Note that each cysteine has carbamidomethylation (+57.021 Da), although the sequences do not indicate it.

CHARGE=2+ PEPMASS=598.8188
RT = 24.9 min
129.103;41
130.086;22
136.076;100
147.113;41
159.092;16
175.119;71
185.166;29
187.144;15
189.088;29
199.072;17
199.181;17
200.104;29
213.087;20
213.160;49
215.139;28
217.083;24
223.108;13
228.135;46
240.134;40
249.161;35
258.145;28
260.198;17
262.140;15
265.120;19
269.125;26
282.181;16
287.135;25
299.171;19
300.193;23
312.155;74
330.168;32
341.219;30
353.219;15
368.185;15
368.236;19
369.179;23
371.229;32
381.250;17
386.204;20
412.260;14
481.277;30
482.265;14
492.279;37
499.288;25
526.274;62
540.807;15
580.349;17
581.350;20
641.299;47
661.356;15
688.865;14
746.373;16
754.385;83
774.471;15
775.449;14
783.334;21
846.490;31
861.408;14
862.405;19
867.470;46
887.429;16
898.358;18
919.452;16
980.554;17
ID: DTLIIDHVDR
Assignment confidence: 99%
PTMs: none; Elemental formula: C51H85N15O18; Error: +2.8 ppm; Matched intensity: 30%; Cleavages seen: 6 of 9; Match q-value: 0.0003; Neutral mass: 1195.623 Da; Order taken from the database: D1-T2, H7-D9
Annotated peaks: 175.12: y_1, 189.09: a_2, 199.07: b_2-H2O, 217.08: b_2, 312.16: b_3-H2O, 330.17: b_3, 369.18: y_6-NH3++, 482.27: y_8-NH3++, 526.27: y_4, 641.30: y_5, 754.39: y_6, 867.47: y_7, 980.55: y_8

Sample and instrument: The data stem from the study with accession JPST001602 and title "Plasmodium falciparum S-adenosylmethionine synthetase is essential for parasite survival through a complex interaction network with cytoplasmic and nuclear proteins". Sample details: organism: Plasmodium falciparum; strain: NF54; extract: streptavidin pull-down of biotinylated proteins; method: nanoLC-MS/MS Orbitrap Exploris 480 DDA positive mode. Digestion was done with trypsin. Fragmentation by HCD.